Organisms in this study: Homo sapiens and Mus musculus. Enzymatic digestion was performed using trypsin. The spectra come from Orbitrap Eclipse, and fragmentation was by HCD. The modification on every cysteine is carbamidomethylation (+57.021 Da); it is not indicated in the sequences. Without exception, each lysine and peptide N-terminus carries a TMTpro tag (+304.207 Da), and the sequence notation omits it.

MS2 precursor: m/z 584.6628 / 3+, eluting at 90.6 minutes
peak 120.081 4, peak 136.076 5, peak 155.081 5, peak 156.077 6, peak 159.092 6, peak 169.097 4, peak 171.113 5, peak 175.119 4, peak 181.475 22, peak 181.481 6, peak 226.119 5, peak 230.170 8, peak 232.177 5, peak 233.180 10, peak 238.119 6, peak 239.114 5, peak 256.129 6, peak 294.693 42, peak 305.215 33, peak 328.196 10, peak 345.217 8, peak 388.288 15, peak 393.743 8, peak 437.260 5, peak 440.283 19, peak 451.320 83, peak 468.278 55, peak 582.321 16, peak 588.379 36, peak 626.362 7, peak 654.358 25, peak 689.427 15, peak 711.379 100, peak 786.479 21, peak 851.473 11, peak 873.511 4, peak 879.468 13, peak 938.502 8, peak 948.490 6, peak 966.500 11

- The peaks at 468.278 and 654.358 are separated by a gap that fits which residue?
  Spacing 186.080 -> tryptophan (W), residue mass 186.079.

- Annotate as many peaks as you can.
  136.076 -> immonium Y, 155.081 -> internal GP, 159.092 -> immonium W, 169.097 -> internal PA, 226.119 -> internal GPA, 238.119 -> internal PAS-H2O, 239.114 -> internal TH, 256.129 -> internal PAS, 294.693 -> y2^2+, 305.215 -> whole tag, 345.217 -> y3^2+, 393.743 -> y4^2+, 437.260 -> y5^2+, 440.283 -> a1, 451.320 -> y1, 468.278 -> b1, 588.379 -> y2, 626.362 -> a2, 654.358 -> b2, 689.427 -> y3, 711.379 -> b3, 786.479 -> y4, 851.473 -> a5, 873.511 -> y5, 879.468 -> b5, 938.502 -> a6, 948.490 -> b6-H2O, 966.500 -> b6

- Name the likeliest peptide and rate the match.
  YWGPASPTHK [0.99]

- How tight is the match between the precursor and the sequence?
  A theoretical m/z of 584.6623 puts the error at +0.8 ppm.